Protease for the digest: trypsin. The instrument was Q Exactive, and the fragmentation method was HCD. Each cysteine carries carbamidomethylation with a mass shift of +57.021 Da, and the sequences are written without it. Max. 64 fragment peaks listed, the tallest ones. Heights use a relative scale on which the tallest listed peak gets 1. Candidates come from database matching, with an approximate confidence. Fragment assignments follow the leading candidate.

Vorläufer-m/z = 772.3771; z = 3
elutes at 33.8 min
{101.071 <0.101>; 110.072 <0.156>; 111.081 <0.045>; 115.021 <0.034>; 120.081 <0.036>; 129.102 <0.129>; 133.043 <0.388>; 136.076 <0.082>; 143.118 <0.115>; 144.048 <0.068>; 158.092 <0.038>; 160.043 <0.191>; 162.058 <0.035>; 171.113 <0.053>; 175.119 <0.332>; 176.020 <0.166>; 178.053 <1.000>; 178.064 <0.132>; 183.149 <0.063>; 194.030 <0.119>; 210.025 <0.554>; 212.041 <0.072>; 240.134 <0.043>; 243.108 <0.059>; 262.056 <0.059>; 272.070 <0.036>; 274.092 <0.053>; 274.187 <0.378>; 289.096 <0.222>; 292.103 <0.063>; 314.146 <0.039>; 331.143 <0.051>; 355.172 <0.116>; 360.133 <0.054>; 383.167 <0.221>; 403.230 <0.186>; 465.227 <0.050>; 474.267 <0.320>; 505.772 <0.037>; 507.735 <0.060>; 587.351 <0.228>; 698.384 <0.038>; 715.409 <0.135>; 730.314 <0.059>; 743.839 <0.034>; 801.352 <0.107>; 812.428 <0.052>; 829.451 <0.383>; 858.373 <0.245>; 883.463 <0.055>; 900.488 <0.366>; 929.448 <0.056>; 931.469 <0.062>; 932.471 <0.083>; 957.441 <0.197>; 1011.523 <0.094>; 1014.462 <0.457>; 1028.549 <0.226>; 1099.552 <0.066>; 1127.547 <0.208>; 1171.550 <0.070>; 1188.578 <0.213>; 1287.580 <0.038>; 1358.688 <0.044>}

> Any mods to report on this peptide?
No.

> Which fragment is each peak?
175.12  y1
274.19  y2
403.23  y3
474.27  y4
587.35  y5
715.41  y6
829.45  y7
900.49  y8
1028.55  y9
1188.58  y10
1358.69  y12
383.17  b4
730.31  b7
801.35  b8
858.37  b9
957.44  b10
1014.46  b11
507.74  b11++
1127.55  b12
1287.58  b13
743.84  b15++
158.09  y1-NH3
698.38  y6-NH3
812.43  y7-NH3
883.46  y8-NH3
1011.52  y9-NH3
505.77  y9-H2O++
1171.55  y10-NH3
355.17  a4
929.45  a10
1099.55  a12
143.12  internal-GL-CO
171.11  internal-GL
243.11  internal-NQ
289.10  internal-CQ
314.15  internal-QAN
331.14  internal-GLC
360.13  internal-CQA
101.07  Q immonium
110.07  H immonium
133.04  C(cam) immonium
136.08  Y immonium

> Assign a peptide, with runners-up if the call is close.
SSAHPSYAGVGLCQANQLAEVR (near certain)

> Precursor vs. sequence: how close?
The theoretical value, m/z 772.3781, yields a relative error of -1.3 ppm.

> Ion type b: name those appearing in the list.
b4, b7, b8, b9, b10, b11, b12, b13 and b15.

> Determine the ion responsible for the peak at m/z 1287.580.
m/z 1287.580 represents b13, namely the first 13 residues (SSAHPSYAGVGLC), charge 1+.

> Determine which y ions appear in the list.
y1, y2, y3, y4, y5, y6, y7, y8, y9, y10 and y12.